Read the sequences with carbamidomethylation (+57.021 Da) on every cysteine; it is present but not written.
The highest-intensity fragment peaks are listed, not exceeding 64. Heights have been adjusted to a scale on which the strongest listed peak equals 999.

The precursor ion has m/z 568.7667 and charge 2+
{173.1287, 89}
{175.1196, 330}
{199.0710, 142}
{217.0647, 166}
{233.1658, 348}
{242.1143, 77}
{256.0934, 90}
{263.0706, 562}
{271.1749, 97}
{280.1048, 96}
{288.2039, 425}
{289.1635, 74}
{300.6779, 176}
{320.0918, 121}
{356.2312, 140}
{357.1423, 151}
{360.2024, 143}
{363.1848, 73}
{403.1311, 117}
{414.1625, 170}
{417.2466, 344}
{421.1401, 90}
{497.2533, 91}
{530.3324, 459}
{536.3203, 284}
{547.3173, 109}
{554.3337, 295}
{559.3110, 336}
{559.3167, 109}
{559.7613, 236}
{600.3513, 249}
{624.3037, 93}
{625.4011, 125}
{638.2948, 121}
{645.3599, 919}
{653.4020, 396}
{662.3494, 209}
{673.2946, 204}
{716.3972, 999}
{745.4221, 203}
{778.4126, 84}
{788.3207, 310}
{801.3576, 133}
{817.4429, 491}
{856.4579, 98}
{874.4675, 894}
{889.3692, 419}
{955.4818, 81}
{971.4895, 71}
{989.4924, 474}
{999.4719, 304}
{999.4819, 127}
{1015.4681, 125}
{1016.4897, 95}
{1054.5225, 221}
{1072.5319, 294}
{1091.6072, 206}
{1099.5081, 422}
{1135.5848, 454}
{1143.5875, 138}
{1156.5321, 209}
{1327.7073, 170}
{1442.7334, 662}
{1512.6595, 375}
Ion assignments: 175.1196 (y1), 199.0710 (b2-CH4SO), 256.0934 (b3-CH4SO), 263.0706 (b2), 271.1749 (y2-NH3), 288.2039 (y2), 320.0918 (b3), 357.1423 (b4-CH4SO), 403.1311 (b4-H2O), 417.2466 (y3), 421.1401 (b4), 530.3324 (y4), 559.7613 (prec-H2O++), 645.3599 (y5), 716.3972 (y6), 817.4429 (y7), 856.4579 (y8-H2O), 874.4675 (y8), 971.4895 (y9-H2O), 989.4924 (y9)
Candidate: M(ox)DGTADIEIR (0.99)
Elemental formula: C45H77N13O19S | Intensity explained: 44% | Bonds covered: 9 of 9 | Protein: Phosphoheptose isomerase (lpcA, A0A157J8X1) | Location: 152-161 | Organism: Enterobacter cloacae

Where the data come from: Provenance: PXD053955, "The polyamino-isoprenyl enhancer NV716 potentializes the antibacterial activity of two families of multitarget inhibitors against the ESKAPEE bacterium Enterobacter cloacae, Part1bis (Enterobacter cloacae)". This one is from Enterobacter cloacae. Sample conditions: strain: ATCC 23355; material: cell lysate; extract: streptavidin enrichment of click-labelled proteins. Proteins were cut into peptides with trypsin. Data acquired on Q Exactive Plus. Note that fragments of known charge are reported as if singly charged.